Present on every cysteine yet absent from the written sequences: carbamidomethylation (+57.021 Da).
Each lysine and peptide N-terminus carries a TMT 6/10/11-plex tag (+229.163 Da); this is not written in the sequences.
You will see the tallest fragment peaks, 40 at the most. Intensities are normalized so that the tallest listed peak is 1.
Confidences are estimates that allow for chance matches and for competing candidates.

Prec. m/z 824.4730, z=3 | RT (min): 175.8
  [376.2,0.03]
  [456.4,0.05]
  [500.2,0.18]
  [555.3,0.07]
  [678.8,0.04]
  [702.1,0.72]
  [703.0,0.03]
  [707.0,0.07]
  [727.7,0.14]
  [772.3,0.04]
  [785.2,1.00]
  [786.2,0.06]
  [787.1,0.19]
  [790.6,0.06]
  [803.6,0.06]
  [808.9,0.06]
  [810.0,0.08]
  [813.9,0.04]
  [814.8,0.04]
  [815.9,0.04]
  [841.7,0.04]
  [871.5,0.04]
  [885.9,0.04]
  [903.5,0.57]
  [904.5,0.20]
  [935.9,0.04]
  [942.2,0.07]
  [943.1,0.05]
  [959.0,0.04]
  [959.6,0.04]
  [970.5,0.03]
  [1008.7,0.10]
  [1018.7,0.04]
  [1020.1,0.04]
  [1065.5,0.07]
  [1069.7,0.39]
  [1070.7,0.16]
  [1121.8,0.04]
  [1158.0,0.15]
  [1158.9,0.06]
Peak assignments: y1 = 376.2 | b2 = 456.4 | b3 = 555.3 | y10++ = 702.1 | b11++ = 727.7 | b12++ = 785.2 | b6 = 841.7 | y6 = 903.5 | y6 M+1 = 904.5 | y15++ = 959.0 | y16++ = 1008.7 | y7 = 1018.7 | b8 = 1069.7 | b8 M+1 = 1070.7
Ranked matches:
1) LLVGTQIDLRDDPSTIEK, high
Protein: Cell division control protein 42 homolog (Cdc42, Q8CFN2) | Protein positions: 111-128

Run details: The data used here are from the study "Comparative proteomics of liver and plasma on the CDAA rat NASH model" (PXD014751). Taxonomy: Rattus norvegicus. Recorded for this sample: strain: Han Wistar (RjHan:WI); time: 12 weeks on diet; diet: CDAA and CSAA animals mixed in one TMT plex. Peptides were generated by digestion with trypsin. How were the spectra acquired? On Orbitrap Fusion Lumos, using CID. MS2 resolution: low (0.5 m/z tolerance).